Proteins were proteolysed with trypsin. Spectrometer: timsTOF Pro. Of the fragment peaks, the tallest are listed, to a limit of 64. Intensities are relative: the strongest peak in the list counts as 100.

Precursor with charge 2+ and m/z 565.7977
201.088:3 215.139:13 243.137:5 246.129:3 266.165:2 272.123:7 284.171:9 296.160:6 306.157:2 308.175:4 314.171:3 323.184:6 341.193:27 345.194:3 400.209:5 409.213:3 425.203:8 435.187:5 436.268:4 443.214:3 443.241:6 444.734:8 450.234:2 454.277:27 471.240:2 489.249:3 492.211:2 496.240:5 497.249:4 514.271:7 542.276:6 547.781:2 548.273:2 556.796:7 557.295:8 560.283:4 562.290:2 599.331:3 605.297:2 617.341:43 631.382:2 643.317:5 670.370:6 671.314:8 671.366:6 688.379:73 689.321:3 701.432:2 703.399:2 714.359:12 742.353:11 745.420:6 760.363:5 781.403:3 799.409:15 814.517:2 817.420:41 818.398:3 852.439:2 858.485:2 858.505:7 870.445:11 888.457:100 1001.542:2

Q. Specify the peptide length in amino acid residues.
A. It contains 10 residues.

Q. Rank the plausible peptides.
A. EIAEAYLGHK (prob. 0.99)

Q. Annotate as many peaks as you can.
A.
y2	284.171
y3	341.193
y4	454.277
y5	617.341
y6	688.379
y7	817.420
y7 2+	409.213
y8	888.457
y8 2+	444.734
y9	1001.542
b2	243.137
b3	314.171
b4	443.214
y3-H2O	323.184
y4-H2O	436.268
y7-H2O	799.409
y7-H2O 2+	400.209
y8-H2O	870.445
b3-H2O	296.160
b4-H2O	425.203
b5-H2O	496.240
a2	215.139
p-H2O 2+	556.796
internal AE	201.088
internal AEA	272.123
internal AEAY	435.187
p-H2O 2+ isotope	557.295

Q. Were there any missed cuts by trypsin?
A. It has none.

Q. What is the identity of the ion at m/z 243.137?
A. Ion: b2. m/z: 243.137. Corresponds to the first 2 residues (EI), charge 1+.

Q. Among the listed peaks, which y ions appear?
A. y2, y3, y4, y5, y6, y7, y8 and y9.

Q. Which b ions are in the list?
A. b2, b3 and b4.